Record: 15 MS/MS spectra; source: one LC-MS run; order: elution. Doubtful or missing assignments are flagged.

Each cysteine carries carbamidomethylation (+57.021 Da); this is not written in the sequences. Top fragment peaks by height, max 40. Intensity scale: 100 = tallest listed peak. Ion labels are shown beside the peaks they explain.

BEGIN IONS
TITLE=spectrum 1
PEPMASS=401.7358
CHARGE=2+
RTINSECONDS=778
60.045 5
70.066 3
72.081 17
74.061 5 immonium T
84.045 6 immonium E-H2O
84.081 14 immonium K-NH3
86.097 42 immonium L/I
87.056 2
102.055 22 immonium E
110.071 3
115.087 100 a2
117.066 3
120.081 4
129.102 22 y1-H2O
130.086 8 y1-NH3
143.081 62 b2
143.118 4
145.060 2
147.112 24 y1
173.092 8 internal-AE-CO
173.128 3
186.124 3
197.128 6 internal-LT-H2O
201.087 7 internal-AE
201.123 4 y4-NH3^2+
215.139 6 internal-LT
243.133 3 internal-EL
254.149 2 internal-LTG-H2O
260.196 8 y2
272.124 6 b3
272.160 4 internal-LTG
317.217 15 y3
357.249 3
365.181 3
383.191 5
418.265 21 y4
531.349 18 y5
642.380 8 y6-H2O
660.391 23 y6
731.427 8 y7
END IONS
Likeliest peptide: AAELTGLK - near certain, 99%
Chemical formula: C35H63N9O12
Intensity explained: 88%
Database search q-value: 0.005

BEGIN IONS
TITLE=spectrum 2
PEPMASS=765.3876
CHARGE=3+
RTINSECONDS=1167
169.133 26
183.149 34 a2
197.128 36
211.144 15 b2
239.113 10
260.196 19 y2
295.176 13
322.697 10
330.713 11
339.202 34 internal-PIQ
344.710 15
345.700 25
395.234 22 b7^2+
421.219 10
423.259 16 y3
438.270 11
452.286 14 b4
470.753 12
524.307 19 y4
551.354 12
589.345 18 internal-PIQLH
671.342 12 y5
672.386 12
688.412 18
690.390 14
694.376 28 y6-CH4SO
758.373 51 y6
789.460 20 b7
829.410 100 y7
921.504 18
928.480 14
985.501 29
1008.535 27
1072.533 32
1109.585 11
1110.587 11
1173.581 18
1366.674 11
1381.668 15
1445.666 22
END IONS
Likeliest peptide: IPIQLHSHYTSGMASM[Oxidation]TYLK - very likely, 90%
Chemical formula: C102H160N26O30S2
Intensity explained: 48%
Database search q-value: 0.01

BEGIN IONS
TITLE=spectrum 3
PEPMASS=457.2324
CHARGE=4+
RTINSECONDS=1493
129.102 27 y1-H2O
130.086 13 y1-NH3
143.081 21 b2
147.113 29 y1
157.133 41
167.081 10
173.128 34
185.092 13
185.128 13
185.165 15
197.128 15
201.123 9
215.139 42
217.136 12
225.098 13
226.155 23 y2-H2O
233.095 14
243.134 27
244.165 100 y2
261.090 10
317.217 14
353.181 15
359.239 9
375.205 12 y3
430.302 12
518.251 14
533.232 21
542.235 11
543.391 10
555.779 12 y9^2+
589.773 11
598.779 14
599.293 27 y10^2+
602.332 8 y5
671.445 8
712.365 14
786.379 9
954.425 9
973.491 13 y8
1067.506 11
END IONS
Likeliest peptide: AAIEMLSHSFHNLMPK - near certain, 99%
Chemical formula: C81H128N22O22S2
Intensity explained: 39%
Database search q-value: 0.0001

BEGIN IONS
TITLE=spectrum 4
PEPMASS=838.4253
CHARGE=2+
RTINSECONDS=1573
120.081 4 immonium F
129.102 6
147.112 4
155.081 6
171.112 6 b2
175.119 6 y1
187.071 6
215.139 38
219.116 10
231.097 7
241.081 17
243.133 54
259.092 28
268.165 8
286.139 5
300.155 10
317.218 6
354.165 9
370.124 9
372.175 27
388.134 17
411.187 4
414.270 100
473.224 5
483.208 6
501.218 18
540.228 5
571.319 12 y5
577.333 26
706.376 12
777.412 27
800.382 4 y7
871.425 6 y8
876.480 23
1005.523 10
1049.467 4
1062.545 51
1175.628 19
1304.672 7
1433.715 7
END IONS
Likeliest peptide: AVLFM[Oxidation]NLANDPAVER - likely, 70%

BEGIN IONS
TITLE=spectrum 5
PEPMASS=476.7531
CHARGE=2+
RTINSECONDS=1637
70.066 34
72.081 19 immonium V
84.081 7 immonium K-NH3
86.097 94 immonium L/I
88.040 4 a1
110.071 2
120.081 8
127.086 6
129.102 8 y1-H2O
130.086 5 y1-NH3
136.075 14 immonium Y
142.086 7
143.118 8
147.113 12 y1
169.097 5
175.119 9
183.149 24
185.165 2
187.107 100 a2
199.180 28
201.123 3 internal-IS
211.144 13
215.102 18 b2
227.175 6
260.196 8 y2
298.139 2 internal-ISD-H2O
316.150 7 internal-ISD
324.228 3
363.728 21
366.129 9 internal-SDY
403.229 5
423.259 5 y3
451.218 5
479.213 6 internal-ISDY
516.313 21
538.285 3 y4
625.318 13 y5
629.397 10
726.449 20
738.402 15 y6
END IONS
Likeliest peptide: DVISDYLK - near certain, 98%
Chemical formula: C43H69N9O15
Intensity explained: 60%
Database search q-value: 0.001
Likely co-fragmented peptide: LIPLLVER (2+, m/z 476.81): 175.119 y1, 227.175 b2, 324.228 b3, 403.229 y3, 516.313 y4, 629.397 y5, 726.449 y6

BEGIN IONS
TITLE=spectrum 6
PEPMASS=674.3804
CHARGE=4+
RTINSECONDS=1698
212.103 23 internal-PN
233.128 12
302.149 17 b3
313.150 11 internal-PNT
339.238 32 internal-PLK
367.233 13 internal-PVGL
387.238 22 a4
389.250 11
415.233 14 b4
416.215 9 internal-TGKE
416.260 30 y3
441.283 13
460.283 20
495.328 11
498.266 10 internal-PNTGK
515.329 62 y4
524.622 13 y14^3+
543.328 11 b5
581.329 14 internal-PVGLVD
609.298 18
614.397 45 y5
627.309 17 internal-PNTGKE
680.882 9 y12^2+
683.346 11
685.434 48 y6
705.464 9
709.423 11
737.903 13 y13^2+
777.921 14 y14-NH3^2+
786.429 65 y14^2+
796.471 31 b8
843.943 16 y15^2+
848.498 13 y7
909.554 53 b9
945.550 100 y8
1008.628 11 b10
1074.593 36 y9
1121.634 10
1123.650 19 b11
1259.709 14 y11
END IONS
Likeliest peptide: FGPLKPVGLVDPNTGKEPYAVVQLR - near certain, 99%
Chemical formula: C125H200N32O34
Intensity explained: 86%
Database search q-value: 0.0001

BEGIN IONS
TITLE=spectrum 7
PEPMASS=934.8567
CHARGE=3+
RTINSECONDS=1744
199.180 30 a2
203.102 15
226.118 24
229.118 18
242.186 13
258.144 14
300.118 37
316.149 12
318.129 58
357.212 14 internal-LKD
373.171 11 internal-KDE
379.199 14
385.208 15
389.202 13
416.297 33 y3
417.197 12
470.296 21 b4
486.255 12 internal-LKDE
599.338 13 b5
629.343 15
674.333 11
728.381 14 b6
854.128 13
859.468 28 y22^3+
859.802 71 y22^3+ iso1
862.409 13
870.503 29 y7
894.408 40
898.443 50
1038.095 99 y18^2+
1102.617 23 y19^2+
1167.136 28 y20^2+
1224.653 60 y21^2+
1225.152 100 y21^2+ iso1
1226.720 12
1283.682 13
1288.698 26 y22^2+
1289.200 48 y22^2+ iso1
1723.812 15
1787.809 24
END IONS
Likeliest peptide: ILKDEEPITVRPADLIEPELDKIR - very likely, 90%
Chemical formula: C125H212N32O40
Intensity explained: 59%
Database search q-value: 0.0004
Likely co-fragmented peptide: TTDVTGVVELPQGTEM[Oxidation]VMPGDHITMK (3+, m/z 934.78): 203.102 b2, 318.129 b3, 379.199 y3, 417.197 b4, 629.343 y5, 674.333 b7, 898.443 y8, 1787.809 y16

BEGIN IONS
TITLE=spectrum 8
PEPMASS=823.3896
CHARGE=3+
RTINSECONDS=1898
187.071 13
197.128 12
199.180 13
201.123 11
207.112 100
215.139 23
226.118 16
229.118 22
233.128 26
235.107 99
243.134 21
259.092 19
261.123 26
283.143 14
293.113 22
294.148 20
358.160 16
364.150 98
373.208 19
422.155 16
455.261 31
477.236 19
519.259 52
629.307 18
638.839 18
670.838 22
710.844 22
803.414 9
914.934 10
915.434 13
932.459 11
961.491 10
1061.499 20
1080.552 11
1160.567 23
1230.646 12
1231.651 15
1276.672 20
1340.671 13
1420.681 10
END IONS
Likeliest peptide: unassigned

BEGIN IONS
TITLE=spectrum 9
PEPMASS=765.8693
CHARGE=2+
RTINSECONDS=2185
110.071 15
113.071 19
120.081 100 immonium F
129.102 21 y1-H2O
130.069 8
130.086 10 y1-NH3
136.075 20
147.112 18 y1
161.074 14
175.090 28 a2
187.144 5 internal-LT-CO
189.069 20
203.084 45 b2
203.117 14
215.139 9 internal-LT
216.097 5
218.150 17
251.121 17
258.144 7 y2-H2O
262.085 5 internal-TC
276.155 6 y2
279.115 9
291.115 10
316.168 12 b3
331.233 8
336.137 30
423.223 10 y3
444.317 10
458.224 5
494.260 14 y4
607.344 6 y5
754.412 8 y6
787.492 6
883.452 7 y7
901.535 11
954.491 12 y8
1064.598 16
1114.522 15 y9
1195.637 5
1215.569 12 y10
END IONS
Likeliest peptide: MALTCAEFLAFEK - near certain, 99%
Chemical formula: C69H107N15O20S2
Intensity explained: 58%
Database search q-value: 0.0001

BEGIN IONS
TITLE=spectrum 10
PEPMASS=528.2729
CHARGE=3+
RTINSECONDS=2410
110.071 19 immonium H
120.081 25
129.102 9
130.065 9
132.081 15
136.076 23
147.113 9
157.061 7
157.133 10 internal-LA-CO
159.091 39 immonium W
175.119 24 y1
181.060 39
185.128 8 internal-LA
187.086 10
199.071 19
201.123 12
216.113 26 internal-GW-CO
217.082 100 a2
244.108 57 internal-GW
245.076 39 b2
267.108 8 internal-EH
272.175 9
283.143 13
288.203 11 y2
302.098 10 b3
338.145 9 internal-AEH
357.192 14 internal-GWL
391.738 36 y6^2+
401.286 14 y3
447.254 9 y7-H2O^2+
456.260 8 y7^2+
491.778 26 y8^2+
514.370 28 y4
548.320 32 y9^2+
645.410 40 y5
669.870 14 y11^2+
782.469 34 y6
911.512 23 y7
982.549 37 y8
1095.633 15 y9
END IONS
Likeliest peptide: DEGWLAEHMLILR - near certain, 99%
Chemical formula: C71H111N19O20S
Intensity explained: 78%
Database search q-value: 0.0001

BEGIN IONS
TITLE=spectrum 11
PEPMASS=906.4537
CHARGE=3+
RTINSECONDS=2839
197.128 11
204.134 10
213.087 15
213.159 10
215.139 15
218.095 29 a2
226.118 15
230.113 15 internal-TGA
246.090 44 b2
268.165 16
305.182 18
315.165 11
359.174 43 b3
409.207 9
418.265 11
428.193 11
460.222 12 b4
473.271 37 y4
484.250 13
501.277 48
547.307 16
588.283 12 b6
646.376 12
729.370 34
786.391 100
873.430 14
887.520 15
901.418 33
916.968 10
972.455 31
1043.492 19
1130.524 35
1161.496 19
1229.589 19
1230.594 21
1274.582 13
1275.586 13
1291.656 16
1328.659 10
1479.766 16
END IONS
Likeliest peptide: NMITGASQADAAVLVVAVDDGVM[Oxidation]PQTK - toss-up, 60%

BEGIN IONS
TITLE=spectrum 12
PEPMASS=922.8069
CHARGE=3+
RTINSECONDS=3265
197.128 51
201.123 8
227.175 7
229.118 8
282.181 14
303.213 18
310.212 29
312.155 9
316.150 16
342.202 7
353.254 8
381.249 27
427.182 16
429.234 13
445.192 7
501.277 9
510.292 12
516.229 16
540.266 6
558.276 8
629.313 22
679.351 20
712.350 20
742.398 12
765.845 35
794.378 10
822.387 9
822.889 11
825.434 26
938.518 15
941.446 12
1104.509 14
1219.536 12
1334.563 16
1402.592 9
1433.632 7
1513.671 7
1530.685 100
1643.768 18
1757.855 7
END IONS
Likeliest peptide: unassigned

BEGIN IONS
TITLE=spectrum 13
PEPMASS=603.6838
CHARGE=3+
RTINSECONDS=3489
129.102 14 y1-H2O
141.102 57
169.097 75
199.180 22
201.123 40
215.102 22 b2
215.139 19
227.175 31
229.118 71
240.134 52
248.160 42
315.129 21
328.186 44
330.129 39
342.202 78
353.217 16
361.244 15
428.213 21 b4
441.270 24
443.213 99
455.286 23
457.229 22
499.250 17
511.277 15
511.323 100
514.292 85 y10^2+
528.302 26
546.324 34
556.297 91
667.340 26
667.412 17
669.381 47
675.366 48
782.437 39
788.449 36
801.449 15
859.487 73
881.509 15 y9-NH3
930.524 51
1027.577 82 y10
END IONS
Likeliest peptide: VDVNKLIEEKLGGGPIK - very likely, 90%
Chemical formula: C81H141N21O25
Intensity explained: 14%
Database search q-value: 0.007

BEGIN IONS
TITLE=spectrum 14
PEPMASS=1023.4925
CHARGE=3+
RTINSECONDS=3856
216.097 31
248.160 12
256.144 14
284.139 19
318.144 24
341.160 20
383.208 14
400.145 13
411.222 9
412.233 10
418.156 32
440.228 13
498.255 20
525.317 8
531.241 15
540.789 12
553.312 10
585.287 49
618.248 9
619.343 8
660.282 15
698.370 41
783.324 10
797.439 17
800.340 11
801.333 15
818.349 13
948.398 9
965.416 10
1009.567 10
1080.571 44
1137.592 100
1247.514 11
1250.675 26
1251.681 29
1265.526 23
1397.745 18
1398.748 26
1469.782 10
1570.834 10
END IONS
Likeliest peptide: unidentified

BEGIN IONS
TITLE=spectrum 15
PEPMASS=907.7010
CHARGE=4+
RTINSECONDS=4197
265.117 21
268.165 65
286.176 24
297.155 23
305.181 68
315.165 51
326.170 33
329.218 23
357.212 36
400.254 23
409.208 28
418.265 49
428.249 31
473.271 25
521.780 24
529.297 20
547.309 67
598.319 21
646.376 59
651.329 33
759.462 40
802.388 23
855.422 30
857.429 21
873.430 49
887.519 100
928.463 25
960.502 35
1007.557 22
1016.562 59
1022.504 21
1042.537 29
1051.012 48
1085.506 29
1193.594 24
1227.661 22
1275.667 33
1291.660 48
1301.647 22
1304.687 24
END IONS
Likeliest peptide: unknown

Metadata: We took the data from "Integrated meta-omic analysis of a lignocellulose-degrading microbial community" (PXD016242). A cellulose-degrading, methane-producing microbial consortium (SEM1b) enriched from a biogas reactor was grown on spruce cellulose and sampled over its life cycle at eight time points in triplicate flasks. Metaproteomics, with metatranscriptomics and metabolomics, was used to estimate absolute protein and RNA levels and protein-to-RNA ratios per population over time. Experimental condition: organism: SEM1b microbial consortium (Ruminiclostridium thermocellum, Coprothermobacter proteolyticus, Methanothermobacter thermautotrophicus and others); material: cells from culture; medium: spruce cellulose medium; time: 18 h. Peptides were produced with trypsin as the protease. Fragmentation by HCD; spectra measured on Q Exactive.